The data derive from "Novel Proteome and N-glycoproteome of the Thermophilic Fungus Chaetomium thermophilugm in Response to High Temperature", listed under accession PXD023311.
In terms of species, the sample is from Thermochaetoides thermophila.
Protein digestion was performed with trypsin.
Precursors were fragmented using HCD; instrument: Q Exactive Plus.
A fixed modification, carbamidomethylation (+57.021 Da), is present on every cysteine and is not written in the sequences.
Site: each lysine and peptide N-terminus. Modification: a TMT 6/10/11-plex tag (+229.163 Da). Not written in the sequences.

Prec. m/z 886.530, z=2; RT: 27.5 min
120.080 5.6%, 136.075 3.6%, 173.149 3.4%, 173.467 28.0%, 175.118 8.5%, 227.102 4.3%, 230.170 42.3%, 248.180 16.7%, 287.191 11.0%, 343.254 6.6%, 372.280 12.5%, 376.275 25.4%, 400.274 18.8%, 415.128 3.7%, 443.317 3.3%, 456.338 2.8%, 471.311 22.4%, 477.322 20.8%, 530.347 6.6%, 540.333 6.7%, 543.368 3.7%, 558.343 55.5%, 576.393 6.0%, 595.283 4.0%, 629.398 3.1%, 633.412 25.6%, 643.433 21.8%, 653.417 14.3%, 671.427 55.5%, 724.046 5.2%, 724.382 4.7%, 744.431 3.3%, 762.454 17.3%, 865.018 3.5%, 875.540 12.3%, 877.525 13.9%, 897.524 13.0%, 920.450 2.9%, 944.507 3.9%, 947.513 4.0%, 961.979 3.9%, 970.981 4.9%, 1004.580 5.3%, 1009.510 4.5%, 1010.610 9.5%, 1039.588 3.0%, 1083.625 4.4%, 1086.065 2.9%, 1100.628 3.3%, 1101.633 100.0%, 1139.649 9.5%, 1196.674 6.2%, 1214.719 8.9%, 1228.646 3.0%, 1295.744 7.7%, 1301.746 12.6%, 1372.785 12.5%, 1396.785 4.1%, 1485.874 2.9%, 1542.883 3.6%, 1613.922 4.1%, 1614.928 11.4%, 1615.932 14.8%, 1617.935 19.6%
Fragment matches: 1101.633 -> y8 | 558.343 -> b4 | 671.427 -> b5 | 230.170 -> tag ion | 633.412 -> y4 | 376.275 -> y1 | 471.311 -> b3 | 643.433 -> a5 | 477.322 -> y2 | 400.274 -> b2 | 762.454 -> y5 | 653.417 -> b5-18 | 877.525 -> precursor-18(2+) | 897.524 -> b7 | 1301.746 -> y10 | 372.280 -> a2 | 1372.785 -> y11 | 875.540 -> y6 | 287.191 -> b1 | 1010.610 -> b8 | 1139.649 -> b9 | 1214.719 -> y9 | 1295.744 -> b11 | 540.333 -> b4-18 | 530.347 -> a4 | 1196.674 -> b10 | 576.393 -> y3 | 1004.580 -> y7 | 1083.625 -> y8-18 | 227.102 -> PE internal | 1396.785 -> b12 | 443.317 -> a3 | 1485.874 -> y12
Best candidate: GIASLPEIEGVTK
P(correct): 0.99
Other contenders: -
Mods: only the fixed ones
Chemical formula: C74[13C]8H140N16[15N]2O24
Intensity explained: 75%
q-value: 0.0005
Organism: Chaetomium thermophilum